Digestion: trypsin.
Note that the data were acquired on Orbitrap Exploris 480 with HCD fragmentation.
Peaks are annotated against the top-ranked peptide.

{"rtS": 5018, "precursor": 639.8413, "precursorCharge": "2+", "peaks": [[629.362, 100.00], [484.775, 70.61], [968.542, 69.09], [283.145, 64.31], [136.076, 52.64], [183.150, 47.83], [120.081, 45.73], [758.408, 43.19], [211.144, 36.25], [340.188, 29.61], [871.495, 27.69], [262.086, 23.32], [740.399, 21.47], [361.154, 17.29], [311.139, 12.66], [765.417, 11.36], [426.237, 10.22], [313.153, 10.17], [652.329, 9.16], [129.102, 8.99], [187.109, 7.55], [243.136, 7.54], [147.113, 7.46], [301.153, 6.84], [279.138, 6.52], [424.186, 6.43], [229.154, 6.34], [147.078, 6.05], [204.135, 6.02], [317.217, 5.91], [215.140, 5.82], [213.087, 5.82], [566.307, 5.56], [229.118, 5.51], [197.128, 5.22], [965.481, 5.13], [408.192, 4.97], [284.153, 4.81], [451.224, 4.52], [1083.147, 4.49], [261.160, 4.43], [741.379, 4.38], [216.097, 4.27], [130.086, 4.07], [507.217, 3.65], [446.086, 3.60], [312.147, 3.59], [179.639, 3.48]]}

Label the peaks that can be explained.
147.113 (y1 +K), 204.135 (y2 +G), 317.217 (y3 +I), 629.362 (y6 +PSQ), 758.408 (y7 +E), 871.495 (y8 +L), 968.542 (y9 +P), 484.775 (y9^2), 566.307 (y10^2 +Y), 311.139 (b2 +FY), 408.192 (b3 +P), 129.102 (y1-18), 130.086 (y1-17), 187.109 (y2-17), 740.399 (y7-18), 741.379 (y7-17), 283.145 (a2), 183.150 (internal-PL-28), 211.144 (internal-PL), 215.140 (internal-LE-28), 216.097 (internal-SQ), 243.136 (internal-LE), 313.153 (internal-PSQ), 340.188 (internal-PLE), 426.237 (internal-PSQI), 652.329 (internal-PLEPSQ), 120.081 (imm(F)), 136.076 (imm(Y))

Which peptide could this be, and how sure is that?
FYPLEPSQIGK, probability 99%

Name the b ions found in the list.
b2 and b3.